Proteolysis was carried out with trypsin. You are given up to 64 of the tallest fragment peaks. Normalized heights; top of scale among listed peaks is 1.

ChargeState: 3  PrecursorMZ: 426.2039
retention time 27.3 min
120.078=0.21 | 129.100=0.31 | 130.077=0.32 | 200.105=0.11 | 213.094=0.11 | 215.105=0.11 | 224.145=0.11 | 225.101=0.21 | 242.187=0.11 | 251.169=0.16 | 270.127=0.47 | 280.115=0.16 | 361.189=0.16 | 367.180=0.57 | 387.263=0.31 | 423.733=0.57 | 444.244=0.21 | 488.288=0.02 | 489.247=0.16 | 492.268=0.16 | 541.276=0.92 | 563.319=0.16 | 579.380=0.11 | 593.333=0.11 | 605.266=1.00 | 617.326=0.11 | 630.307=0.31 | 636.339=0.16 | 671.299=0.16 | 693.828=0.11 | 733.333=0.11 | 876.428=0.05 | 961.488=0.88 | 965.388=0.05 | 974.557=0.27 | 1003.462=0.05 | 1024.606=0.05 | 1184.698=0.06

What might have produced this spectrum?
EWDLKPM[Oxidation]ADR 98%

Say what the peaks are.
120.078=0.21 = unknown | 129.100=0.31 = unknown | 130.077=0.32 = unknown | 200.105=0.11 = unknown | 213.094=0.11 = unknown | 215.105=0.11 = unknown | 224.145=0.11 = unknown | 225.101=0.21 = unknown | 242.187=0.11 = unknown | 251.169=0.16 = unknown | 270.127=0.47 = unknown | 280.115=0.16 = unknown | 361.189=0.16 = y3 | 367.180=0.57 = y6(2+) | 387.263=0.31 = unknown | 423.733=0.57 = y7(2+) | 444.244=0.21 = unknown | 488.288=0.02 = unknown | 489.247=0.16 = unknown | 492.268=0.16 = unknown | 541.276=0.92 = y5-CH4SO | 563.319=0.16 = unknown | 579.380=0.11 = unknown | 593.333=0.11 = unknown | 605.266=1.00 = y5 | 617.326=0.11 = unknown | 630.307=0.31 = unknown | 636.339=0.16 = unknown | 671.299=0.16 = unknown | 693.828=0.11 = unknown | 733.333=0.11 = unknown | 876.428=0.05 = unknown | 961.488=0.88 = y8 | 965.388=0.05 = unknown | 974.557=0.27 = unknown | 1003.462=0.05 = unknown | 1024.606=0.05 = unknown | 1184.698=0.06 = unknown

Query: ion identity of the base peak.
Ion y5 is the peak at m/z 605.266: the last 5 residues (PMADR), charge 1+.

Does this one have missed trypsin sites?
Zero missed sites.

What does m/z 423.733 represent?
The m/z 423.733 peak is y7(2+), meaning the last 7 residues (LKPMADR), charge 2+.